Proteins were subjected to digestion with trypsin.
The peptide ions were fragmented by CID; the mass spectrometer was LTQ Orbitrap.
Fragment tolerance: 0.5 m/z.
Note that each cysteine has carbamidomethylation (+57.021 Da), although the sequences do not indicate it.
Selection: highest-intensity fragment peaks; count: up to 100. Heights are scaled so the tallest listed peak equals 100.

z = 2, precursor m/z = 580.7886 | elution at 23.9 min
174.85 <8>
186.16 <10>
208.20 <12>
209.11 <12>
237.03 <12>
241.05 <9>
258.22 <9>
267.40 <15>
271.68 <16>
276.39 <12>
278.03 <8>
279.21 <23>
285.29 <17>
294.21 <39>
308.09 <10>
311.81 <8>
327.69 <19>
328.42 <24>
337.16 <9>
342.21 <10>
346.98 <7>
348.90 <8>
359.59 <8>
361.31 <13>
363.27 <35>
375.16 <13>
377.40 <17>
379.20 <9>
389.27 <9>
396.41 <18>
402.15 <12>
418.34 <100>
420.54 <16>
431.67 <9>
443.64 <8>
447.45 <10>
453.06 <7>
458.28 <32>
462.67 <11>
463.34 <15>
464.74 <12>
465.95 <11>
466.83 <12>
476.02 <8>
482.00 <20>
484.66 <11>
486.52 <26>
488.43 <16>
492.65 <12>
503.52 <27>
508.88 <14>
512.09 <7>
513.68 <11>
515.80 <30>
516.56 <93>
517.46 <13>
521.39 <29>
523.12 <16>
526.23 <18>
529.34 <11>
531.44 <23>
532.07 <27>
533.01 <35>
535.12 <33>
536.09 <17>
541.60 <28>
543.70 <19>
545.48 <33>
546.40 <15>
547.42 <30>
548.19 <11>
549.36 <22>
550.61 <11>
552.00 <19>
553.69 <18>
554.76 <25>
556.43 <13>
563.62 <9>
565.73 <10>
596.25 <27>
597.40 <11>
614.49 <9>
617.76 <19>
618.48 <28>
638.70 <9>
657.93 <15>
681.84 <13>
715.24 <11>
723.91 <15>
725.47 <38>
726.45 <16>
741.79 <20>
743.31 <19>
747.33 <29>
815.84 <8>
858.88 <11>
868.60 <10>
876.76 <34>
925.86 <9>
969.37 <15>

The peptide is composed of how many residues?
Number of residues: 10.

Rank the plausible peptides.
{"QREEAEAATR": "99%"}

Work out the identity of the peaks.
276.39 y(2); 418.34 y(4); 547.42 y(5); 618.48 y(6); 285.29 b(2); 614.49 b(5); 396.41 b(3)-H2O; 725.47 b(6)-H2O